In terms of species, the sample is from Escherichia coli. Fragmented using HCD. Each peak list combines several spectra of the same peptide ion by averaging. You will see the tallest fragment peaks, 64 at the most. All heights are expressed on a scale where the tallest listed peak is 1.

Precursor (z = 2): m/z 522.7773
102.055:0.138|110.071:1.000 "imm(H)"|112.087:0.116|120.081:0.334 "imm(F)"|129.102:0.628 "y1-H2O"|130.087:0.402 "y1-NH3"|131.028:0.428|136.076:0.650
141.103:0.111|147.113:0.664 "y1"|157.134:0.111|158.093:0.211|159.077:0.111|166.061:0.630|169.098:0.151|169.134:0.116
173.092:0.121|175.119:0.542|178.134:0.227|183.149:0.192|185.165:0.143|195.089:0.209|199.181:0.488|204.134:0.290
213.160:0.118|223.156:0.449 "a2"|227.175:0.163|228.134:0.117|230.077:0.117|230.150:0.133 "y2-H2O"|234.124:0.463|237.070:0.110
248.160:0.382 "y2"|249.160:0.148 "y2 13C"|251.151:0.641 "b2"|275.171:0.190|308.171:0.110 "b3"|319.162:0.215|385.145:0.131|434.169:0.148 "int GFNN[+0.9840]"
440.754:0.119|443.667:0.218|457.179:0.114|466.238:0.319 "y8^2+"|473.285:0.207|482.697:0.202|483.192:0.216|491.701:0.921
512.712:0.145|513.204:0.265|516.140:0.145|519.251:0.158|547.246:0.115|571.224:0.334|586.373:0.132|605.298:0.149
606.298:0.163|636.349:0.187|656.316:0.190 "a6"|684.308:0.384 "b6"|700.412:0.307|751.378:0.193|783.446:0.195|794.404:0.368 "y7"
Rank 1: LHGFNN[+0.9840]LTK [0.70]; or LHGFN[+0.9840]NLTK [0.30]
The peaks do not settle the modification site.
Protein: S-adenosylmethionine decarboxylase proenzyme (speD, P0A7F6)